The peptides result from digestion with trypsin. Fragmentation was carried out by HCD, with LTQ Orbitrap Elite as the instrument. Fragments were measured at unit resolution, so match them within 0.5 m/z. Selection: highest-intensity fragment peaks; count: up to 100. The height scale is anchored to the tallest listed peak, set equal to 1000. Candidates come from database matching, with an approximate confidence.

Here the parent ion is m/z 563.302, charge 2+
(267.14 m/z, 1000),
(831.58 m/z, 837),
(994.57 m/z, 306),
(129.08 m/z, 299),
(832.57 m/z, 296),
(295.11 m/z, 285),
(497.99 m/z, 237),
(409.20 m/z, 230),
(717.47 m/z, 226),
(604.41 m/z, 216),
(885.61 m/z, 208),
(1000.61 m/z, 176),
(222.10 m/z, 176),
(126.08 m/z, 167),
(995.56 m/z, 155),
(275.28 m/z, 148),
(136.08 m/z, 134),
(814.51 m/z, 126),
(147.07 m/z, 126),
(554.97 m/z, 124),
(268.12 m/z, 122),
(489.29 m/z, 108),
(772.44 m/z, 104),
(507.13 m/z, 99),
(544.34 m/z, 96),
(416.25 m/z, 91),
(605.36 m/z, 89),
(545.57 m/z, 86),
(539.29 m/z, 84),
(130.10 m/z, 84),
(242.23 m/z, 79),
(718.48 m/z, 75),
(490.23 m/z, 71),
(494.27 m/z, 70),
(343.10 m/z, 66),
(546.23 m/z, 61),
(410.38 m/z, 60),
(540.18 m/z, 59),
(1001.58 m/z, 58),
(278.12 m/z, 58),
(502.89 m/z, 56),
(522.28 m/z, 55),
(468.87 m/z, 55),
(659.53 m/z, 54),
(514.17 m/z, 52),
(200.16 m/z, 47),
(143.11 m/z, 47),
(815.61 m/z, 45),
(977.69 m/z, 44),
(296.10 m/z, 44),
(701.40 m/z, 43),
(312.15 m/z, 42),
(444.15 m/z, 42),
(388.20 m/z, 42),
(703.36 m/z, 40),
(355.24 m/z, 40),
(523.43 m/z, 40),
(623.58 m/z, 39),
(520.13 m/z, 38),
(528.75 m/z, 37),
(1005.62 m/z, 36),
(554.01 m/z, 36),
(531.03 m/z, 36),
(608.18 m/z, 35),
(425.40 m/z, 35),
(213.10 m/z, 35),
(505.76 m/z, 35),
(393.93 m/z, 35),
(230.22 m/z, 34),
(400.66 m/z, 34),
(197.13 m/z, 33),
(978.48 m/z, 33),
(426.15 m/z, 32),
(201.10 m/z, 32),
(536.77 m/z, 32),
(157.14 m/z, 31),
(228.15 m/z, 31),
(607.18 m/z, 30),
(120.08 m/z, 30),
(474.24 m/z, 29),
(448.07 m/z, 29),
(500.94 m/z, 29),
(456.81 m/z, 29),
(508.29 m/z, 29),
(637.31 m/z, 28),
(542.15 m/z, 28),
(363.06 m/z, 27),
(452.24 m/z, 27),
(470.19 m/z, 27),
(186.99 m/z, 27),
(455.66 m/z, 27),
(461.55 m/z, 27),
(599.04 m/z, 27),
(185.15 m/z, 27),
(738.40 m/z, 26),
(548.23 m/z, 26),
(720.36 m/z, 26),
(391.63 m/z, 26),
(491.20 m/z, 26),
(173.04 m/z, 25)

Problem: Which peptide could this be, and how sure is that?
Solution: MYNIDTIKK - 99%

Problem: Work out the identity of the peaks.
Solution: 129.08 [y1-H2O], 136.08 [imm. Y], 147.07 [y1], 267.14 [a2], 275.28 [y2], 295.11 [b2], 409.20 [b3], 410.38 [b3 isotope], 416.25 [y7(2+)], 489.29 [y4], 494.27 [a4], 497.99 [y8(2+)], 522.28 [b4], 604.41 [y5], 605.36 [y5 isotope], 637.31 [b5], 717.47 [y6], 718.48 [y6 isotope], 720.36 [b6-H2O], 738.40 [b6], 814.51 [y7-NH3], 815.61 [y7-NH3 isotope], 831.58 [y7], 832.57 [y7 isotope], 994.57 [y8], 995.56 [y8 isotope]

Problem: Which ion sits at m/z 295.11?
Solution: m/z 295.11 represents b2, namely the first 2 residues (MY), charge 1+.

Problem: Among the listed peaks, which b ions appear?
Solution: b2, b3, b4, b5 and b6.